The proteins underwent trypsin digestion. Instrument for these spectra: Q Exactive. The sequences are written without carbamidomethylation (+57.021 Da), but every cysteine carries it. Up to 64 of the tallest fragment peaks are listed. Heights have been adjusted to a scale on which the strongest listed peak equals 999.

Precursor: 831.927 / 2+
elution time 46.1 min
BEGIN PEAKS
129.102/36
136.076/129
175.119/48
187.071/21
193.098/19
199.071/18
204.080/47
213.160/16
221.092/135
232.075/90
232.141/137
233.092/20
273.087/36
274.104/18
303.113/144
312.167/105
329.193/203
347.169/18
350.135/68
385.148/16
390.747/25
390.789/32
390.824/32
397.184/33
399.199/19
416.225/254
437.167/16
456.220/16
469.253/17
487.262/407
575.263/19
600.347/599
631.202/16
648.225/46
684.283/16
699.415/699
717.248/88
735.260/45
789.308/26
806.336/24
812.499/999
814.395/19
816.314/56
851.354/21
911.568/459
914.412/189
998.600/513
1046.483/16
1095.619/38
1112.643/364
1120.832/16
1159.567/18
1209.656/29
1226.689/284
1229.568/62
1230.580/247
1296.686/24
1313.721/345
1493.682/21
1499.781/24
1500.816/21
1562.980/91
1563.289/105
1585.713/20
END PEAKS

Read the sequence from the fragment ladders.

Precursor m/z 831.927 at 2+ works out to 1661.839 Da neutral mass.

Take water plus a proton (19.018) as the start and read the y series from the C-terminus:
y1 175.119: +156.101 = R
y2 232.141: +57.022 = G
y3 329.193: +97.052 = P
y4 416.225: +87.032 = S
y5 487.262: +71.037 = A
y6 600.347: +113.085 = L/I
y7 699.415: +99.068 = V
y8 812.499: +113.084 = L/I
y9 911.568: +99.069 = V
y10 998.600: +87.032 = S
y11 1112.643: +114.043 = N
y12 1226.689: +114.046 = N
y13 1313.721: +87.032 = S
y 1499.781: +186.060 = possibly W, or A + D, or E + G
Subtracting the last y ion from MH+: 163.07 = Y

The b-ion series, read from the N-terminus, with a start of 1.007 (one proton):
b2 221.092: +220.085 = possibly G + Y
b3 350.135: +129.043 = E
b4 437.167: +87.032 = S
b 851.354: +414.187 = an unresolved gap

The complement of y 1499.781 lies 57.02 from b 221.092: G

Match = YGESNNSVIVIASPGR, mass (calc.) = 1661.837 Da. The masses do not tell L from I, so that choice is not read from the ladders.

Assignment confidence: 99%
Peak identities: [(136.076, "immonium Y"), (175.119, "y1+"), (187.071, "int GE"), (193.098, "a2+"), (213.160, "int VI"), (221.092, "b2+"), (232.141, "y2+"), (274.104, "int GES"), (312.167, "y3-NH3+"), (329.193, "y3+"), (350.135, "b3+"), (399.199, "y4-NH3+"), (416.225, "y4+"), (437.167, "b4+"), (469.253, "y5-H2O+"), (487.262, "y5+"), (600.347, "y6+"), (648.225, "b6-NH3+"), (699.415, "y7+"), (735.260, "b7-NH3+"), (812.499, "y8+"), (851.354, "b8+"), (911.568, "y9+"), (998.600, "y10+"), (1046.483, "b10-NH3+"), (1095.619, "y11-NH3+"), (1112.643, "y11+"), (1159.567, "b11-NH3+"), (1209.656, "y12-NH3+"), (1226.689, "y12+"), (1296.686, "y13-NH3+"), (1313.721, "y13+"), (1499.781, "y15+")]